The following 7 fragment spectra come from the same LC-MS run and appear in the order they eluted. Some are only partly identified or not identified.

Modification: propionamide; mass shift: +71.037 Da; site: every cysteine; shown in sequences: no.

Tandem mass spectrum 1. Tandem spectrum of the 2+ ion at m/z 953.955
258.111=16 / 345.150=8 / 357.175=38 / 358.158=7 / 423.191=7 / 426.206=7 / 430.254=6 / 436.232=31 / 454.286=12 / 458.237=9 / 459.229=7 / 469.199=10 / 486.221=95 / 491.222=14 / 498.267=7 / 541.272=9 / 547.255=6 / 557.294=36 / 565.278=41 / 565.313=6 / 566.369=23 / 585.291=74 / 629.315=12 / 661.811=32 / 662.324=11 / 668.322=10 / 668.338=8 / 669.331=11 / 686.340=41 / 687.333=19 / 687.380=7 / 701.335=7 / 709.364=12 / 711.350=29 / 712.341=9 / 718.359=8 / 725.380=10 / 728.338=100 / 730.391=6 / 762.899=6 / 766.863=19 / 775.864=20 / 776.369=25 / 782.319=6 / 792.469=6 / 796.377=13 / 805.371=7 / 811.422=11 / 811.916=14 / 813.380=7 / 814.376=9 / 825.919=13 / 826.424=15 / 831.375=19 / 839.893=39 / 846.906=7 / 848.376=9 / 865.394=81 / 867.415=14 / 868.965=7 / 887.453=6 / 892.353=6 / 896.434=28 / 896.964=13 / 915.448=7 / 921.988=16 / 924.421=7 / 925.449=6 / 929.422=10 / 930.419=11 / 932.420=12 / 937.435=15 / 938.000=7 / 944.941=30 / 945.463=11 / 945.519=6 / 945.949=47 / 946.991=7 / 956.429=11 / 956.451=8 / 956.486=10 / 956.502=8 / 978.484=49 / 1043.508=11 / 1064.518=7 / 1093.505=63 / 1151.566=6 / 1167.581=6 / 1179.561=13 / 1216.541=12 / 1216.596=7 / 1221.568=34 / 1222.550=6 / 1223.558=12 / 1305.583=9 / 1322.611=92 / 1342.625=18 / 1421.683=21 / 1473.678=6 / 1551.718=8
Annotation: 258.111 is QE internal | 357.175 is b3 | 436.232 is y3 | 469.199 is b4-NH3 | 486.221 is b4 | 547.255 is y8++ | 557.294 is a5 | 565.278 is y4 | 585.291 is b5 | 661.811 is y10++ | 668.322 is b6-H2O | 686.340 is b6 | 711.350 is y11++ | 728.338 is y5 | 766.863 is y12-H2O++ | 775.864 is y12++ | 776.369 is y12++ M+1 | 796.377 is b7-H2O | 831.375 is y13-NH3++ | 839.893 is y13++ | 848.376 is y6-NH3 | 865.394 is y6 | 896.434 is y14++ | 929.422 is b8 | 930.419 is b8 M+1 | 944.941 is p-H2O++ | 978.484 is y7 | 1093.505 is y8 | 1151.566 is a10 | 1179.561 is b10 | 1221.568 is y9 | 1305.583 is y10-NH3 | 1322.611 is y10 | 1342.625 is b11 | 1421.683 is y11
Putative peptide: DLQEVTQDLHYENFR
Reliability: 99%
Molecular formula: C83H123N23O29
Source protein: Septin-2 (SEPTIN2, Q15019)
Termini: one end was not made by the enzyme

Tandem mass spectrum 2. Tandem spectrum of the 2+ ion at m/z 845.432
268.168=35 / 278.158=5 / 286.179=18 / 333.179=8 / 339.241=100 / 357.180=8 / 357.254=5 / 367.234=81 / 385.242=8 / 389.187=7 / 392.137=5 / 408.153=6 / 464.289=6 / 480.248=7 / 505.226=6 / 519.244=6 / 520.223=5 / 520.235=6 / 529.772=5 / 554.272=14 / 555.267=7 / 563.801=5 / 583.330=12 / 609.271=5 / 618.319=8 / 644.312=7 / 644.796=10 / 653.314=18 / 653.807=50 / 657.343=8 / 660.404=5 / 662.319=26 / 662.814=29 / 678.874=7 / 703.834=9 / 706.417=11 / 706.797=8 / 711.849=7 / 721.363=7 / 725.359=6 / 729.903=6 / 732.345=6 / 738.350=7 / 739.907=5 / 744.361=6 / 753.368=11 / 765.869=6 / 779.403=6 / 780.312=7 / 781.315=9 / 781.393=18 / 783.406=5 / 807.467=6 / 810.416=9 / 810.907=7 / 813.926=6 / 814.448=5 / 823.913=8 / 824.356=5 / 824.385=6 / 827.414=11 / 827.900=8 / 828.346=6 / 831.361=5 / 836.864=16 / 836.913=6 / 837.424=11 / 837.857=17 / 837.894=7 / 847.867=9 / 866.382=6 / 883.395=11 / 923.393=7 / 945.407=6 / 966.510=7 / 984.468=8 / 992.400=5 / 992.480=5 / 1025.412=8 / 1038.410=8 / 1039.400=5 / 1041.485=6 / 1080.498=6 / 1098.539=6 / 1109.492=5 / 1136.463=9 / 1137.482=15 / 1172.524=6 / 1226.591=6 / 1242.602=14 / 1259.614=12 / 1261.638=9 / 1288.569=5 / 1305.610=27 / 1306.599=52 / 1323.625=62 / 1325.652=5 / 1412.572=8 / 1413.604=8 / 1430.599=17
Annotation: 268.168 is b3 | 333.179 is y3 | 339.241 is a4 | 367.234 is b4 | 464.289 is b5 | 480.248 is y4 | 609.271 is y5-H2O | 653.314 is y11-H2O++ | 653.807 is y11-NH3++ | 662.319 is y11++ | 706.417 is b7 | 711.849 is y12++ | 744.361 is y13-H2O++ | 753.368 is y13++ | 807.467 is b8 | 836.913 is p-NH3++ | 866.382 is y7-NH3 | 883.395 is y7 | 1080.498 is y9-NH3 | 1226.591 is y10 | 1305.610 is y11-H2O | 1306.599 is y11-NH3 | 1323.625 is y11
Putative peptide: ALT[-18.0106]VPELTQQM[+15.9949]FDAK
Reliability: 70%
Alternative assignments: none of these 30%

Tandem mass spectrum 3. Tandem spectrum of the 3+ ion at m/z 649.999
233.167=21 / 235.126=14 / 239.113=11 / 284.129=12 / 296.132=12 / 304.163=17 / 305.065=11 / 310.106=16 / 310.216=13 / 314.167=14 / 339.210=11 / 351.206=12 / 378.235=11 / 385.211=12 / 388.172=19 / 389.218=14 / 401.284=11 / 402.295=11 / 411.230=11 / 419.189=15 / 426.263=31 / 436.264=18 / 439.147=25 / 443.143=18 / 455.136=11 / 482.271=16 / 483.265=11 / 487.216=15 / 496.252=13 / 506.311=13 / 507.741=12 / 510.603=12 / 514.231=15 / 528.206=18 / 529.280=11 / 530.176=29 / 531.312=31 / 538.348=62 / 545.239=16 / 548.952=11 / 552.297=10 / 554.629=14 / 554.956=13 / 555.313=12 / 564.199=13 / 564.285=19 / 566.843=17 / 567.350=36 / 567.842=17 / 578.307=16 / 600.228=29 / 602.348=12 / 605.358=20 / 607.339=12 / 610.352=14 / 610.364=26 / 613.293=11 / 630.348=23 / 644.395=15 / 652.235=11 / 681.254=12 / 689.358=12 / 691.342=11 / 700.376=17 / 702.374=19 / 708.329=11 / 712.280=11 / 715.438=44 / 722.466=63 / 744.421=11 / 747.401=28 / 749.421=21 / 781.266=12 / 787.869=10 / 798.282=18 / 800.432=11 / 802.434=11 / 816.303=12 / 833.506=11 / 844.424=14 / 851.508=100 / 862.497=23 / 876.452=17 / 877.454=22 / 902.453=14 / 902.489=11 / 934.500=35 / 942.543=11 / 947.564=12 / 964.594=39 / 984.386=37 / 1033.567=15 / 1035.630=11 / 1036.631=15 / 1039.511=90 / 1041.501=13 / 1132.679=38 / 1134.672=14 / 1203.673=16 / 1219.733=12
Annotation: 385.211 is AIEA internal | 401.284 is y3 | 426.263 is y7++ | 443.143 is DSEE[-18.0106] internal | 538.348 is y4 | 566.843 is y10++ | 600.228 is b7-H2O | 610.364 is y11++ | 722.466 is y6 | 798.282 is b9-H2O | 816.303 is b9 | 833.506 is y7-H2O | 851.508 is y7 | 902.453 is y17++ | 947.564 is y8-NH3 | 964.594 is y8 | 984.386 is b11 | 1035.630 is y9 | 1132.679 is y10 | 1219.733 is y11
Putative peptide: GSAADSEE[-18.0106]SPAIEAIHLLR
Reliability: 25%
Alternative assignments: GSAADS[-18.0106]EESPAIEAIHLLR 20%; GSAAD[-18.0106]SEESPAIEAIHLLR 20%; GSAADSE[-18.0106]ESPAIEAIHLLR 15%; none of these 20%

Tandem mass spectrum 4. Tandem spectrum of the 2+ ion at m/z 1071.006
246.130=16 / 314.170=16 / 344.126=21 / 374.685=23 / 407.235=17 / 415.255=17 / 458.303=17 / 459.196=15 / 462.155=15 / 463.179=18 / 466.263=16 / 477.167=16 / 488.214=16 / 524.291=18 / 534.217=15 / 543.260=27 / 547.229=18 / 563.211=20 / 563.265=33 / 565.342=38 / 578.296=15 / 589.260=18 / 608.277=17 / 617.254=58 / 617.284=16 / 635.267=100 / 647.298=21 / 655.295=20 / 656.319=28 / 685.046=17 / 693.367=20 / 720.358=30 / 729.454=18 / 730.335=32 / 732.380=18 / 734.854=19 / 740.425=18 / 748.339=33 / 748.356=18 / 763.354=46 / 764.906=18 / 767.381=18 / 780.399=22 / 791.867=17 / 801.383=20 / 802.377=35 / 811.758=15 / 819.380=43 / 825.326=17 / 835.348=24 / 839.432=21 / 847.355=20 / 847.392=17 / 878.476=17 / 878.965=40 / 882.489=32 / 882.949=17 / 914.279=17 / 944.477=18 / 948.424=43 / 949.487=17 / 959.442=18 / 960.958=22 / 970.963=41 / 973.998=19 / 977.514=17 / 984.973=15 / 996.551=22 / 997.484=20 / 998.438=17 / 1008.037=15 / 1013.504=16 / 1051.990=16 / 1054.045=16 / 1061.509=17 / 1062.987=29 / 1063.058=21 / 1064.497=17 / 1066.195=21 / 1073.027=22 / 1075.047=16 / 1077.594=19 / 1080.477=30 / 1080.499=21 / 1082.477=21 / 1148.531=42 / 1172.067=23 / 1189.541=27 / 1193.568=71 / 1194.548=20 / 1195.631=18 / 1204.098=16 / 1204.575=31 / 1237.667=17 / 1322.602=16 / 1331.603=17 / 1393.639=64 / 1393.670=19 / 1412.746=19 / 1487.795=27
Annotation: -
Putative peptide: none found

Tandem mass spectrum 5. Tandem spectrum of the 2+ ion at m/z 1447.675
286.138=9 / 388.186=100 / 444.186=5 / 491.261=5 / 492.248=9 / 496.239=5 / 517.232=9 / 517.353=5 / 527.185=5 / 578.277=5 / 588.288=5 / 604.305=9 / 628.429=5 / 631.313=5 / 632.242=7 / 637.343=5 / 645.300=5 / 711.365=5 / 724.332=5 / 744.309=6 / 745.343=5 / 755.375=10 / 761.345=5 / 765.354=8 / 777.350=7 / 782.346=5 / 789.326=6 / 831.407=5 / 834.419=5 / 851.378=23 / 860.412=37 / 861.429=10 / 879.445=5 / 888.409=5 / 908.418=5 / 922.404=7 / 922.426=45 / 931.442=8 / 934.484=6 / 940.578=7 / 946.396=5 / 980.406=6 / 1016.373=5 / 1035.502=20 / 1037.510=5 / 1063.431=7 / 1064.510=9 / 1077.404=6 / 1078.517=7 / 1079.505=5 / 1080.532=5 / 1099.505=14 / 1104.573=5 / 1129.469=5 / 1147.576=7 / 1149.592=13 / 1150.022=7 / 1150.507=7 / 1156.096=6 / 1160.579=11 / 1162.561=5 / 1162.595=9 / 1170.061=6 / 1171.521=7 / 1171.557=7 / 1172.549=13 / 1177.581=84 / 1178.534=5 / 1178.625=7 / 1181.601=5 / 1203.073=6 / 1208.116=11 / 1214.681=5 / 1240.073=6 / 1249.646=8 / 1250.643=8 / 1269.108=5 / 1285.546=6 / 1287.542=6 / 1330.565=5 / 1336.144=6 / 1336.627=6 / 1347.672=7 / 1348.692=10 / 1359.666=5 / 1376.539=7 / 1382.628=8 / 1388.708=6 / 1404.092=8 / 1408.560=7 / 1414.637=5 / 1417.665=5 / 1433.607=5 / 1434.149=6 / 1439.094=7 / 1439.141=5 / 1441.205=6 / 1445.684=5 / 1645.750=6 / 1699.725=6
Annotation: 388.186 is y4 | 517.232 is y5 | 744.309 is b7-NH3 | 761.345 is b7 | 777.350 is y7 | 860.412 is b8 | 931.442 is b9 | 1063.431 is y10 | 1078.517 is b10 | 1149.592 is a11 | 1160.579 is b11-NH3 | 1177.581 is b11 | 1439.141 is p-NH3++ | 1699.725 is y16-H2O
Putative peptide: IGYNPDTVAFVPISGWNGDNM[+15.9949]LEPSAN
Reliability: 85%
Alternative assignments: none of these 15%
Molecular formula: C128H188N32O43S
Termini: one end was not made by the enzyme

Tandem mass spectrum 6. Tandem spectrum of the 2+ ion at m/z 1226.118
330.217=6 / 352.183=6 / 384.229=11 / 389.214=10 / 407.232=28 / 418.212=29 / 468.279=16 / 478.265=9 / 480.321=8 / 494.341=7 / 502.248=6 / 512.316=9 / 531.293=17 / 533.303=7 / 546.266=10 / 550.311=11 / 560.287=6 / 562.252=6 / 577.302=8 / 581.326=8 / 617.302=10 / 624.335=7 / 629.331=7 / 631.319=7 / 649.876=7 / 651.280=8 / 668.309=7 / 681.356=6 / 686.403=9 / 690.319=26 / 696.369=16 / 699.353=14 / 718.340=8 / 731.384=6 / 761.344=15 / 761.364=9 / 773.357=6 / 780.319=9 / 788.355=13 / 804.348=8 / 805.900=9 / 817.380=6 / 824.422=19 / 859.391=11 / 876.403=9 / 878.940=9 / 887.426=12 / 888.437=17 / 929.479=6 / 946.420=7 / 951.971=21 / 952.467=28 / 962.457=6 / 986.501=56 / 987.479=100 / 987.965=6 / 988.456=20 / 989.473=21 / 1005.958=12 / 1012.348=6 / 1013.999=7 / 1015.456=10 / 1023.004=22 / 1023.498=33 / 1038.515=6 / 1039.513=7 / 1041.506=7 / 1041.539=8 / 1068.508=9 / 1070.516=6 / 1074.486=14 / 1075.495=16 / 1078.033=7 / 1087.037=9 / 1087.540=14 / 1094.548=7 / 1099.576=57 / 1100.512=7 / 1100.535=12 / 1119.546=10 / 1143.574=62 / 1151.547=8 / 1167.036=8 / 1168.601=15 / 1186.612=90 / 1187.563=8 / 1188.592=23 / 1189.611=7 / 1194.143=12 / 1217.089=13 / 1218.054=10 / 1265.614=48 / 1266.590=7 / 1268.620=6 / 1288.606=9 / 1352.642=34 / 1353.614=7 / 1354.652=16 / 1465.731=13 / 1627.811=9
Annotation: 407.232 is y3 | 468.279 is b5 | 478.265 is y4 | 696.369 is y6 | 699.353 is b7 | 824.422 is y7 | 887.426 is b9 | 986.501 is b10 | 1039.513 is y10 | 1099.576 is b11 | 1151.547 is y11-NH3 | 1168.601 is b12-H2O | 1186.612 is b12 | 1217.089 is p-H2O++ | 1265.614 is y12 | 1352.642 is y13 | 1465.731 is y14 | 1627.811 is b17
Putative peptide: LPSGLGCSTVLSPEGSAQFAAQIF
Reliability: 90%
Molecular formula: C109H171N27O35S
Source protein: Bifunctional phosphoribosylaminoimidazole carboxylase/phosphoribosylaminoimidazole succinocarboxamide synthetase (PAICS, P22234)
Termini: one end was not made by the enzyme

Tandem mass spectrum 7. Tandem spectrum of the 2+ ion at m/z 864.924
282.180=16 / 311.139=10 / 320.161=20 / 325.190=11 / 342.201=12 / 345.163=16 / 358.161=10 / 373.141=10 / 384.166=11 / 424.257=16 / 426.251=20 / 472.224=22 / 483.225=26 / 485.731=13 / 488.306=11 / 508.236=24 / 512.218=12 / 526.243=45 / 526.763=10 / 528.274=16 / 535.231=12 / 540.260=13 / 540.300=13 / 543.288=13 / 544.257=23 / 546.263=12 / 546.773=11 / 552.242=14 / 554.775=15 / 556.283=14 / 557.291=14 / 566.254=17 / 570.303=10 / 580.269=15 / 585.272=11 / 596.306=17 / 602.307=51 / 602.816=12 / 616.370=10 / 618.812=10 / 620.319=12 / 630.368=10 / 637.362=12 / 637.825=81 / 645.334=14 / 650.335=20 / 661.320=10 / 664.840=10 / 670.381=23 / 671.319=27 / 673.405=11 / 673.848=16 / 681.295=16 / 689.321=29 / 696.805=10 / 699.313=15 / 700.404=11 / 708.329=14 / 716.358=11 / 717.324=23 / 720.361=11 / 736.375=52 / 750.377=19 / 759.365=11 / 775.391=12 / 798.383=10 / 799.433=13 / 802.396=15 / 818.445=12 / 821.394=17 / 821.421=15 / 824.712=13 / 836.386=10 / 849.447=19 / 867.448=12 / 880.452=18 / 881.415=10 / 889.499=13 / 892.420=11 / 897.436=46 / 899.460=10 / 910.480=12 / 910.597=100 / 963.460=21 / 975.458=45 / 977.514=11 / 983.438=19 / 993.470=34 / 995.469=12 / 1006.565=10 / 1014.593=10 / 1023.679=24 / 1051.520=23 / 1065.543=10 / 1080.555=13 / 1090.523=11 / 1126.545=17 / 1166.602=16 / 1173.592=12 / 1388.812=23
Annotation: 320.161 is b3 | 384.166 is y3 | 483.225 is b4 | 552.242 is b5-H2O | 699.313 is b6-H2O | 717.324 is b6 | 736.375 is y7 | 849.447 is y8 | 975.458 is b8-H2O | 993.470 is b8 | 1090.523 is b9
Putative peptide: TAFYSFYLPIAAAMY
Reliability: 99%
Molecular formula: C86H117N15O21S
Source protein: Farnesyl pyrophosphate synthase (FDPS, P14324)
Termini: one end was not made by the enzyme

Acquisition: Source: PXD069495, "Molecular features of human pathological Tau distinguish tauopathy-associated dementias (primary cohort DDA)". Organism: Homo sapiens. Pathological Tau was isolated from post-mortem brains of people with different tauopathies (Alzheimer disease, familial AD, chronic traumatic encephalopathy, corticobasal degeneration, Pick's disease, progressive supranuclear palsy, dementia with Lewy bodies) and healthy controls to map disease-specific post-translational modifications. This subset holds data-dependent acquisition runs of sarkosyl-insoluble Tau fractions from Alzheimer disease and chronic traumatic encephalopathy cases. Experimental condition: material: cerebral cortex; clinical group: chronic traumatic encephalopathy; extract: sarkosyl-insoluble fraction. Protein cleavage by trypsin. MS/MS acquired on timsTOF Pro.